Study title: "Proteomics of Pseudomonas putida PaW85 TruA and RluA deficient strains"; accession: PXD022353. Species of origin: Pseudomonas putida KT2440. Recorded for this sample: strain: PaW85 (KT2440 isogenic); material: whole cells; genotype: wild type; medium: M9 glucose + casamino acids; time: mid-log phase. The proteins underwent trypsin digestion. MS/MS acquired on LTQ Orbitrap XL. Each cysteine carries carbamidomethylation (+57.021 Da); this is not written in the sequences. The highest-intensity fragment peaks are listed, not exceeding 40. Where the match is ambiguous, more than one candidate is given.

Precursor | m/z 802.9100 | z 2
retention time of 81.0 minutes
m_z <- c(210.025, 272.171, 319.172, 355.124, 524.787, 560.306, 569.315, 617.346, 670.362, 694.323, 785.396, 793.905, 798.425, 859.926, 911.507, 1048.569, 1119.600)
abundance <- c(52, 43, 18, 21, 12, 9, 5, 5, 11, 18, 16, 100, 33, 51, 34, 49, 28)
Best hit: EQDLAHLQTHIGSR
Est. probability: 0.99
Formula: C67H109N23O23
Calculated monoisotopic mass: 1603.8067 Da
Backbone bonds with an ion: 7 of 13
Protein match: aminomethyltransferase (gcvT-I, Q88P67)
Position in protein: 122-135
Organism: Pseudomonas putida
Order not shown by the fragments: E1-L4, H10-I11, G12-R14
Fragment annotation: precursor-H2O^2 (793.905), y9 (1048.569), y8 (911.507), y7 (798.425), y10 (1119.600), b3-H2O (355.124), y3 (319.172), b6 (694.323), y9^2 (524.787), y6 (670.362), y10^2 (560.306), y5 (569.315)